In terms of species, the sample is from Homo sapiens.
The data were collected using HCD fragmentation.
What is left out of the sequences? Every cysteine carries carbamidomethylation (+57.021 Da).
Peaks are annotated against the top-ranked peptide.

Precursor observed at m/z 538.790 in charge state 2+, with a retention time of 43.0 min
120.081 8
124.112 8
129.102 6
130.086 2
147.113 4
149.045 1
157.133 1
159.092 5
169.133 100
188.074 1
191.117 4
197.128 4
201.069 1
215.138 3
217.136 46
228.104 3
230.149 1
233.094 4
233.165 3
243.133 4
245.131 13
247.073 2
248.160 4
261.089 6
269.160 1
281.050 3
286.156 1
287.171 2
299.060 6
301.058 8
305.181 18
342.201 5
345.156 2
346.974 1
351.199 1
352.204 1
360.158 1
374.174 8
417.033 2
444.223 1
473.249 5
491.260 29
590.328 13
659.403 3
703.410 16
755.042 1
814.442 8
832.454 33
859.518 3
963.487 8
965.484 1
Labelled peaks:
147.113  y1
248.160  y2
305.181  y3
491.260  y4
590.328  y5
703.410  y6
832.454  y7
963.487  y8
245.131  b2
374.174  b3
129.102  y1-H2O
130.086  y1-NH3
230.149  y2-H2O
287.171  y3-H2O
473.249  y4-H2O
814.442  y7-H2O
217.136  a2
215.138  int(EL-CO)
233.094  int(ME-CO)
243.133  int(EL)
261.089  int(ME)
286.156  int(VW)
342.201  int(ELV)
345.156  int(WGT)
444.223  int(VWGT)
159.092  imm(W)
Match: LMELVWGTK
Probability: 0.90
Runners-up: nothing close
Modifications: none; Elemental formula: C50H81N11O13S; Bonds covered: 8 of 8; From protein: Ubiquitin carboxyl-terminal hydrolase MINDY-3 (MINDY3, Q9H8M7); Location: 8-16; Species: Homo sapiens; Residues the ladder does not order: none